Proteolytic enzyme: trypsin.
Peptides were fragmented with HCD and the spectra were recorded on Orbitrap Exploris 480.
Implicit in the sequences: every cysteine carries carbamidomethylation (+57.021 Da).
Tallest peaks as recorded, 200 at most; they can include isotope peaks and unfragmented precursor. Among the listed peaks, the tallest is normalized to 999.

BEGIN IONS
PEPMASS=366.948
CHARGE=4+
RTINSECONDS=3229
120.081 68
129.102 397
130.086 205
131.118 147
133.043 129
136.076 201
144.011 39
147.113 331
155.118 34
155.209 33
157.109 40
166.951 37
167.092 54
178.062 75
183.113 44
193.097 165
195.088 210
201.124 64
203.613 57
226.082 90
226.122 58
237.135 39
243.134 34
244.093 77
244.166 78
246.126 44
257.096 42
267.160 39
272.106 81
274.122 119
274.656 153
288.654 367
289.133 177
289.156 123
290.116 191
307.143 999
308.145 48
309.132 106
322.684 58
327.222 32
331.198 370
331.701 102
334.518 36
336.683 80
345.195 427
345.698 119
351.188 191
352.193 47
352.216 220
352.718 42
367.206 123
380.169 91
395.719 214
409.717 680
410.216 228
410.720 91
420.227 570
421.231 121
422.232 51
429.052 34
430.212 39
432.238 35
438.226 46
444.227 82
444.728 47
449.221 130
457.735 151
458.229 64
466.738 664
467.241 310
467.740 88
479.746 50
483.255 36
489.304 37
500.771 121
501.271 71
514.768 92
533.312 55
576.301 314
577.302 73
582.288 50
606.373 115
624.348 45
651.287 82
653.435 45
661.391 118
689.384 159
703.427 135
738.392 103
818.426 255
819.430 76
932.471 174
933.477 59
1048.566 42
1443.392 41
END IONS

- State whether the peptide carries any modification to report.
  No modification to report.

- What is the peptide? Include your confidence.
  * GHRPQLENLLCK (99%)

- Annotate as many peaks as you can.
    147.113 y1
  307.143 y2
  420.227 y3
  533.312 y4
  267.160 y4++
  195.088 b2
  351.188 b3
  576.301 b5
  288.654 b5++
  689.384 b6
  345.195 b6++
  818.426 b7
  409.717 b7++
  932.471 b8
  466.738 b8++
  129.102 y1-H2O
  130.086 y1-NH3
  289.133 y2-H2O
  290.116 y2-NH3
  336.683 b6-NH3++
  457.735 b8-H2O++
  458.229 b8-NH3++
  514.768 b9-NH3++
  167.092 a2
  661.391 a6
  226.082 int(EN-H2O)
  243.134 int(LE)
  244.093 int(EN)
  246.126 int(LC-CO)
  274.122 int(LC)
  582.288 int(PQLEN)
  133.043 C(cam) immonium
  289.156 b5++ M+1
  308.145 y2 M+1
  345.698 b6++ M+1
  352.193 b3 M+1
  410.216 b7++ M+1
  410.720 b7++ M+2
  421.231 y3 M+1
  422.232 y3 M+2
  467.241 b8++ M+1
  467.740 b8++ M+2
  577.302 b5 M+1
  819.430 b7 M+1
  933.477 b8 M+1

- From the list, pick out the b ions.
  b2, b3, b5, b6, b7 and b8.